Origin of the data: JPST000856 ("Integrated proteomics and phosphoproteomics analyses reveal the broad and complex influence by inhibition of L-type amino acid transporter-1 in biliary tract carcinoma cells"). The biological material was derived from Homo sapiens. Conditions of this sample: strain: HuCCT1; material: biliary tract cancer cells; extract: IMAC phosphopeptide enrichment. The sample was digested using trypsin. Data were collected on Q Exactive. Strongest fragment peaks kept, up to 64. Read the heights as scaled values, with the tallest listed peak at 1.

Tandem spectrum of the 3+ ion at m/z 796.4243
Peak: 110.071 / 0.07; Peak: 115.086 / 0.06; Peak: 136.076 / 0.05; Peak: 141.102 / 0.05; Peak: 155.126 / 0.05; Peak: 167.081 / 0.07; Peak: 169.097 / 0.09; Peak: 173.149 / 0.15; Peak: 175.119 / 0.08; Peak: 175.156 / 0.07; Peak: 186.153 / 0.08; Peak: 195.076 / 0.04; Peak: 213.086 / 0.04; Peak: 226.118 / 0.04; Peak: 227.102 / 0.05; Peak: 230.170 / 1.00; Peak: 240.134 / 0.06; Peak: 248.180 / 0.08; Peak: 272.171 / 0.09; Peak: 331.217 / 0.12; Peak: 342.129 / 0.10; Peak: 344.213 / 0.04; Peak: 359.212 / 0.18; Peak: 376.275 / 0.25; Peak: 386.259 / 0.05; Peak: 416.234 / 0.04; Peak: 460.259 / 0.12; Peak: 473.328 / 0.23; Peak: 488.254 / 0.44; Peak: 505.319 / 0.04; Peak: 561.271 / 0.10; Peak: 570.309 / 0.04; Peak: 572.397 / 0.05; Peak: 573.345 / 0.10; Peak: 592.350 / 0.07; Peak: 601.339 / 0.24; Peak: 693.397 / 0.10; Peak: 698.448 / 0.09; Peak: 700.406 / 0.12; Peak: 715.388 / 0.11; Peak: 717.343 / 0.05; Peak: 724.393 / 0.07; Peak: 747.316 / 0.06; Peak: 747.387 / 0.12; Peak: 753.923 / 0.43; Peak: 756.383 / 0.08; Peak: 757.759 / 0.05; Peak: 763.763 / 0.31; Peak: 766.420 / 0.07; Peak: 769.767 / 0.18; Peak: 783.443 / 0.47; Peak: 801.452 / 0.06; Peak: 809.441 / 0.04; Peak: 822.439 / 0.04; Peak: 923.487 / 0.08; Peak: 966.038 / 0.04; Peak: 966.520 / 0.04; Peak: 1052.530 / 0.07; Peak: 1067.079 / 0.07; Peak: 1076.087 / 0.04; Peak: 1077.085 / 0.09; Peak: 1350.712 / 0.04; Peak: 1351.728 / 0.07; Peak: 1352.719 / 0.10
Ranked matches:
1. (+229.16)-EEIVT(+79.97)PK(+229.16)ETETSEK(+229.16) (confidence 0.99)
Theoretical neutral mass: 2386.2489 Da | Error: +0.9 ppm | Bond coverage: 12 of 13 | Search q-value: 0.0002 | Protein: Cyclin-dependent kinase 12 (CDK12, Q9NYV4) | Measured neutral mass: 2386.251 Da | Stretches of unproven order: P6-K7
Assigned peaks:
Peak: 110.071 / 0.07 "unassigned"; Peak: 115.086 / 0.06 "unassigned"; Peak: 136.076 / 0.05 "unassigned"; Peak: 141.102 / 0.05 "unassigned"; Peak: 155.126 / 0.05 "unassigned"; Peak: 167.081 / 0.07 "unassigned"; Peak: 169.097 / 0.09 "unassigned"; Peak: 173.149 / 0.15 "unassigned"; Peak: 175.119 / 0.08 "unassigned"; Peak: 175.156 / 0.07 "unassigned"; Peak: 186.153 / 0.08 "unassigned"; Peak: 195.076 / 0.04 "unassigned"; Peak: 213.086 / 0.04 "unassigned"; Peak: 226.118 / 0.04 "unassigned"; Peak: 227.102 / 0.05 "unassigned"; Peak: 230.170 / 1.00 "whole tag"; Peak: 240.134 / 0.06 "unassigned"; Peak: 248.180 / 0.08 "unassigned"; Peak: 272.171 / 0.09 "unassigned"; Peak: 331.217 / 0.12 "a1+"; Peak: 342.129 / 0.10 "unassigned"; Peak: 344.213 / 0.04 "unassigned"; Peak: 359.212 / 0.18 "b1+"; Peak: 376.275 / 0.25 "y1+"; Peak: 386.259 / 0.05 "unassigned"; Peak: 416.234 / 0.04 "unassigned"; Peak: 460.259 / 0.12 "a2+"; Peak: 473.328 / 0.23 "unassigned"; Peak: 488.254 / 0.44 "b2+"; Peak: 505.319 / 0.04 "y2+"; Peak: 561.271 / 0.10 "unassigned"; Peak: 570.309 / 0.04 "unassigned"; Peak: 572.397 / 0.05 "unassigned"; Peak: 573.345 / 0.10 "a3+"; Peak: 592.350 / 0.07 "y3+"; Peak: 601.339 / 0.24 "b3+"; Peak: 693.397 / 0.10 "y4+"; Peak: 698.448 / 0.09 "unassigned"; Peak: 700.406 / 0.12 "b4+"; Peak: 715.388 / 0.11 "unassigned"; Peak: 717.343 / 0.05 "unassigned"; Peak: 724.393 / 0.07 "unassigned"; Peak: 747.316 / 0.06 "unassigned"; Peak: 747.387 / 0.12 "unassigned"; Peak: 753.923 / 0.43 "y9++"; Peak: 756.383 / 0.08 "unassigned"; Peak: 757.759 / 0.05 "unassigned"; Peak: 763.763 / 0.31 "precursor-H3PO4+++"; Peak: 766.420 / 0.07 "unassigned"; Peak: 769.767 / 0.18 "unassigned"; Peak: 783.443 / 0.47 "b5-H3PO4+"; Peak: 801.452 / 0.06 "unassigned"; Peak: 809.441 / 0.04 "unassigned"; Peak: 822.439 / 0.04 "y5+"; Peak: 923.487 / 0.08 "y6+"; Peak: 966.038 / 0.04 "y13-H3PO4++"; Peak: 966.520 / 0.04 "unassigned"; Peak: 1052.530 / 0.07 "y7+"; Peak: 1067.079 / 0.07 "unassigned"; Peak: 1076.087 / 0.04 "unassigned"; Peak: 1077.085 / 0.09 "unassigned"; Peak: 1350.712 / 0.04 "unassigned"; Peak: 1351.728 / 0.07 "unassigned"; Peak: 1352.719 / 0.10 "unassigned"